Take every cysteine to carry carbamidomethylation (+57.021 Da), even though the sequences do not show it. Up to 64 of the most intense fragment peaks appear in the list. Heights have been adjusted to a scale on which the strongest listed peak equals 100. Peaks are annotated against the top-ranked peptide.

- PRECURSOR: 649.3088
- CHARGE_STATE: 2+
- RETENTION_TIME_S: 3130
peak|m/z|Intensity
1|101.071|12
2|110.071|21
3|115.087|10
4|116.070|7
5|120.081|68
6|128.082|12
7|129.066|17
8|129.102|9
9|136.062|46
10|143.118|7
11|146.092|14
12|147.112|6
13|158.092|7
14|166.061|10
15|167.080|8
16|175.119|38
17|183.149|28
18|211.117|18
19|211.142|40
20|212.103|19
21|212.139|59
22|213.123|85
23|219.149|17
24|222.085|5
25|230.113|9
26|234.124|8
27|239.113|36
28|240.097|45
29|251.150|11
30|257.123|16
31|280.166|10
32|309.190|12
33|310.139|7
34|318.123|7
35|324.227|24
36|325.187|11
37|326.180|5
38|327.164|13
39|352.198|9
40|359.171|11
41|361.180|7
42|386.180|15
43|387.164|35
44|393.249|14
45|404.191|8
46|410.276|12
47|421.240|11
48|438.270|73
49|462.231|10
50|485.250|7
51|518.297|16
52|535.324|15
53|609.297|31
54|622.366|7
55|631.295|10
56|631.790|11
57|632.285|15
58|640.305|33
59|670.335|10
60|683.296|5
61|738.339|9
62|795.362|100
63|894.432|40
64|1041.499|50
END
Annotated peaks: a1 (101.071) | imm F (120.081) | y1-NH3 (158.092) | y1 (175.119) | b2-H2O (239.113) | b2-NH3 (240.097) | b2 (257.123) | y3 (361.180) | b3-H2O (386.180) | b3-NH3 (387.164) | b3 (404.191) | y4 (462.231) | b4-H2O (485.250) | y5 (609.297) | parent-H2O++ (640.305) | y6 (738.339) | y7 (795.362) | y8 (894.432) | y9 (1041.499)
Match: QQFVGEFTGER (confident)
Modifications: none | Elemental formula: C57H84N16O19 | Theoretical neutral mass: 1296.6099 Da | Mass error: -5.2 ppm | Backbone bonds with an ion: 8 of 10 | Observed mass: 1296.603 Da | Order not fixed by the main ion series: G9-E10

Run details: The digesting enzyme was trypsin. Instrument used: Q Exactive HF. Fragmentation used: HCD.